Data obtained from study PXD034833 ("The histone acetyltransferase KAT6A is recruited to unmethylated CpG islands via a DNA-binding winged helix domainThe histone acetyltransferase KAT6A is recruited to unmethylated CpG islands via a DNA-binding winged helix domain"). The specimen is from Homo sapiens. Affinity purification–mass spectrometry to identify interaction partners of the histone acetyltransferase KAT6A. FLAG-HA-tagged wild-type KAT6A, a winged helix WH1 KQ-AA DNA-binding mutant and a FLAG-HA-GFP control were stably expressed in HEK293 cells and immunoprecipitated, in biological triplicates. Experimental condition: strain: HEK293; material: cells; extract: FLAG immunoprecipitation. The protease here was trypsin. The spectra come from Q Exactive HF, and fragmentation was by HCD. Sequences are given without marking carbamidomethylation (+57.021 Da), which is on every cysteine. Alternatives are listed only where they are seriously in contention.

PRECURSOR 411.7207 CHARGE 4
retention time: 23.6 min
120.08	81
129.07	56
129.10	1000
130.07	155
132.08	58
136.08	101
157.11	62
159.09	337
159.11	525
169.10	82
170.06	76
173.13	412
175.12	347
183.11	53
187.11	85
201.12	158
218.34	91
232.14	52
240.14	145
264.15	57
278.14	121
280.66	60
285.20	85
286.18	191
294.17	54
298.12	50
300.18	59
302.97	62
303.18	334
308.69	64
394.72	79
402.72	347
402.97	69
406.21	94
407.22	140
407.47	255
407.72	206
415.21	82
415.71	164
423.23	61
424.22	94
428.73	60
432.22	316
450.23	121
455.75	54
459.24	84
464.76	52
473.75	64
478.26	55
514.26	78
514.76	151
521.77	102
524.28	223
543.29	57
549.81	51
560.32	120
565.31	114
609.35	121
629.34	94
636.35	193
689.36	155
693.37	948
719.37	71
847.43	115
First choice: RKQWQEVEKEQR (confidence 99%)
Calculated monoisotopic mass: 1642.8540 Da; Precursor mass error: -0.2 ppm; Backbone bonds with an ion: 9 of 11; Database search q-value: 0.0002; From protein: Calmodulin-regulated spectrin-associated protein 3 (CAMSAP3, Q9P1Y5); Location: 920-931; Order taken from the database: R1-K2, Q3-W4
Peak identities: {"175.12": "y1", "303.18": "y2", "432.22": "y3", "560.32": "y4", "280.66": "y4^2", "689.36": "y5", "394.72": "y6^2", "459.24": "y7^2", "285.20": "b2", "300.18": "b4^2", "428.73": "b6^2", "478.26": "b7^2", "157.11": "y1-18", "543.29": "y4-17", "450.23": "y7-18^2", "514.26": "y8-18^2", "514.76": "y8-17^2", "407.22": "parent-18^4", "407.47": "parent-17^4", "159.09": "imm(W)", "407.72": "parent-17^4 iso1"}